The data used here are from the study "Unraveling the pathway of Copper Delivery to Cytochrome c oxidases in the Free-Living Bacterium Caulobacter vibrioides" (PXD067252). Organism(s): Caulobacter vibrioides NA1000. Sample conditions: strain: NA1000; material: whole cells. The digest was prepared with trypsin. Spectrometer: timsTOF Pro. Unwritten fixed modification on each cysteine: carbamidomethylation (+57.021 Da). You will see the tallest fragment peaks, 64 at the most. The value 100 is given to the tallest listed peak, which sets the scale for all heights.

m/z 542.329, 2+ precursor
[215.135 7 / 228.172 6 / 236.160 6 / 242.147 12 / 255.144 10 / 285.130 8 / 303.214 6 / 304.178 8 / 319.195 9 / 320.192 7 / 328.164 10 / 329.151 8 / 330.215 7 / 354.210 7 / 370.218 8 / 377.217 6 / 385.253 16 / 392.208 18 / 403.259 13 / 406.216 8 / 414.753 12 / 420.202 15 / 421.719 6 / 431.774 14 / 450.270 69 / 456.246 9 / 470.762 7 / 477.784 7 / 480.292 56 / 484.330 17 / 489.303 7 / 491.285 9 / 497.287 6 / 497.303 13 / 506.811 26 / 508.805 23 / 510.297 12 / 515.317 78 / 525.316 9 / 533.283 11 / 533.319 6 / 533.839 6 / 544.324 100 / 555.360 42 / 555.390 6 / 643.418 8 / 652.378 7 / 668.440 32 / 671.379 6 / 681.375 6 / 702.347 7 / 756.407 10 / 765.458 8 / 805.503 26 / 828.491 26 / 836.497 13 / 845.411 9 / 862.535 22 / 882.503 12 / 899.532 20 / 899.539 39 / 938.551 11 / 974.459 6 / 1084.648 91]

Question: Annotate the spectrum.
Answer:
319.195 → y(3) +ATK
515.317 → y(5) +PV
643.418 → y(6) +K
828.491 → y(8) +GQ
414.753 → y(8)²⁺
899.532 → y(9) +A
450.270 → y(9)²⁺
506.811 → y(10)²⁺ +I
765.458 → b(8)
836.497 → b(9) +A
497.303 → y(5)-H2O
882.503 → y(9)-NH3
228.172 → a(3)
533.319 → precursor-H2O²⁺
242.147 → internal IAG

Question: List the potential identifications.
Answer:
1) AIAGQKPVATK (high, 99%)

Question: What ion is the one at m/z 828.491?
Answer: Peak m/z 828.491 -> y(8): the last 8 residues (GQKPVATK), charge 1+.

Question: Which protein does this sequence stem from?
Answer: Large ribosomal subunit protein uL5 (rplE, B8H4E6), residues 65 to 75.

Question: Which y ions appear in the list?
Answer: y3, y5, y6, y8, y9 and y10.